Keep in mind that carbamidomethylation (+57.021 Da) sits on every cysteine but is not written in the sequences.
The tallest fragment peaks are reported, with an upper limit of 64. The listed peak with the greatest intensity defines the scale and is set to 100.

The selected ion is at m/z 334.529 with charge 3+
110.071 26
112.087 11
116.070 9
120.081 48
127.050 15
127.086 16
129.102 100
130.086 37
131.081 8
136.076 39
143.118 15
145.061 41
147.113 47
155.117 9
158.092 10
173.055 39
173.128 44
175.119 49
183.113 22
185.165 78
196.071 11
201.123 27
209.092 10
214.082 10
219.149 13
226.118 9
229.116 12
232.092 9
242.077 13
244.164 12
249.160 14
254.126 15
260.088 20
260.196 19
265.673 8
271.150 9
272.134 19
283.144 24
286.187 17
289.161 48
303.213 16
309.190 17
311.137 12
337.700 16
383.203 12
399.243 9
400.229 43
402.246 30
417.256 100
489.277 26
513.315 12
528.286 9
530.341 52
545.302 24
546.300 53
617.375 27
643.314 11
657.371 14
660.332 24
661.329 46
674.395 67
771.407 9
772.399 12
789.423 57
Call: VIDGSINRK [confident, 99%]
Monoisotopic mass: 1000.5665 Da
Bonds covered: 7 of 8
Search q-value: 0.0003
Organism: Drosophila melanogaster
Neutral mass: 1000.565 Da
Fragment annotation: 129.10: y1-H2O, 417.26: y3, 185.17: a2, 674.40: y6, 789.42: y7, 530.34: y4, 147.11: y1, 400.23: y3-NH3, 130.09: y1-NH3, 617.38: y5, 260.09: internal-DGS, 286.19: y2-NH3, 309.19: y5++, 303.21: y2, 337.70: y6++, 657.37: y6-NH3, 242.08: internal-DGS-H2O, 772.40: y7-NH3, 513.32: y4-NH3, 112.09: imm R-NH3, 399.24: y3-H2O, 771.41: y7-H2O, 265.67: y4++

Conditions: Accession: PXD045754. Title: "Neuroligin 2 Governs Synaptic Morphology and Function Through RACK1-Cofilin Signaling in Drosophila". The sample derives from Drosophila melanogaster. Digestion: trypsin. MS instrument: Q Exactive | fragmentation: HCD.